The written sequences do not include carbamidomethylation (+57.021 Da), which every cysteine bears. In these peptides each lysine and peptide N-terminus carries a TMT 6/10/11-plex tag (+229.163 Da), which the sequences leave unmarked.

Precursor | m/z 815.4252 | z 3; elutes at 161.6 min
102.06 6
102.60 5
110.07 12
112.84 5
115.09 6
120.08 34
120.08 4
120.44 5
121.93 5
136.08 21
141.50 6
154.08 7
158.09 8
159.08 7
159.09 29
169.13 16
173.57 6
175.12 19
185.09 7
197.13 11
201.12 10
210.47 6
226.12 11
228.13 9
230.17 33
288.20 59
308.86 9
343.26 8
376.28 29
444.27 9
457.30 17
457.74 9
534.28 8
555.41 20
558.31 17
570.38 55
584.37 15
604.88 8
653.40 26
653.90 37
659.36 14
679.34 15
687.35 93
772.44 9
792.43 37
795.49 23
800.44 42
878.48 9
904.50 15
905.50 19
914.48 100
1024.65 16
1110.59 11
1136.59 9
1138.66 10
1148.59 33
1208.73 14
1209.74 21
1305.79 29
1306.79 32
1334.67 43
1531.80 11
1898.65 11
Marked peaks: immonium E = 102.06, immonium F = 120.08, y1-NH3 = 158.09, immonium W = 159.09, internal PV-CO = 169.13, y1 = 175.12, internal PV = 197.13, internal LN = 228.13, whole tag = 230.17, y2 = 288.20, b2 = 444.27, b3 = 558.31, a4 = 659.36, y5 = 679.34, b4 = 687.35, a5 = 772.44, y6 = 792.43, b5 = 800.44, y7 = 905.50, b6 = 914.48, b8 = 1110.59, y9 = 1148.59, y10 = 1334.67
Suggested sequence: VDNELNPVWNEILEFDLR
Confidence: near certain, 99%
Runners-up: n/a
Calculated mass: 2443.2586 Da; Precursor error: -2.0 ppm; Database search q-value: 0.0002; Measured neutral mass: 2443.254 Da; Order not fixed by the main ion series: V1-D2, P7-V8, N10-E11, E14-D16

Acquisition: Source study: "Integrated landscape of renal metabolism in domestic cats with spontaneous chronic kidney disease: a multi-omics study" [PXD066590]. Species of origin: Felis catus. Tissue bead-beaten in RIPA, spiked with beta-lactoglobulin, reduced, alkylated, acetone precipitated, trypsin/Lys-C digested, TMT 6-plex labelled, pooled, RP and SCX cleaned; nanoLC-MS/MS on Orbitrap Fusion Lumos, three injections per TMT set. Proteolysis: trypsin. Which instrument? Orbitrap Fusion Lumos.